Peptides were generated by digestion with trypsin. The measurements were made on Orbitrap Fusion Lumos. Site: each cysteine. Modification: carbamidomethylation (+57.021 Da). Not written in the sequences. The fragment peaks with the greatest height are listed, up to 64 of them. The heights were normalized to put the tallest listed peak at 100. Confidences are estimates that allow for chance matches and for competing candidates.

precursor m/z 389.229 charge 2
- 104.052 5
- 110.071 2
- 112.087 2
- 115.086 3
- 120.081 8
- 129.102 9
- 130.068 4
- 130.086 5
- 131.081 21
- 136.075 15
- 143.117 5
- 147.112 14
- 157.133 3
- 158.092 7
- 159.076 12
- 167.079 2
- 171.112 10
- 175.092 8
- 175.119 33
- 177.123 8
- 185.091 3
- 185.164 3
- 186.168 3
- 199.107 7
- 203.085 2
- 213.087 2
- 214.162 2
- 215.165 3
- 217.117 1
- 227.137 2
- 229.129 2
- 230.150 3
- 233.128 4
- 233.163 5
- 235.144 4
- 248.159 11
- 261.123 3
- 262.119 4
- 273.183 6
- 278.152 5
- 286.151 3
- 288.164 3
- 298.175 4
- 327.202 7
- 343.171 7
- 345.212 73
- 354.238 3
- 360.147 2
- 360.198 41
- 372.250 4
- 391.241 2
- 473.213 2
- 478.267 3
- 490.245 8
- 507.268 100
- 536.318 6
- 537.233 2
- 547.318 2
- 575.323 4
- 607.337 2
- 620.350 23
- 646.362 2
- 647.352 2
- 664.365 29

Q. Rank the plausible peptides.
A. LGVYPTK
Certainty: 95%

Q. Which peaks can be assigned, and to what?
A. y1 = 147.112, y2 = 248.159, y3 = 345.212, y6 = 664.365, b2 = 171.112, y1-H2O = 129.102, y1-NH3 = 130.086, y2-H2O = 230.150, y3-H2O = 327.202, a2 = 143.117, immonium Y = 136.075

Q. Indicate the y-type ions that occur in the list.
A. y1, y2, y3 and y6.

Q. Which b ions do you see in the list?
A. b2.

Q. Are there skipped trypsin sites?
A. None present.

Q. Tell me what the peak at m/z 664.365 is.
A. The annotation at m/z 664.365 is y6, which stands for the last 6 residues (GVYPTK), charge 1+.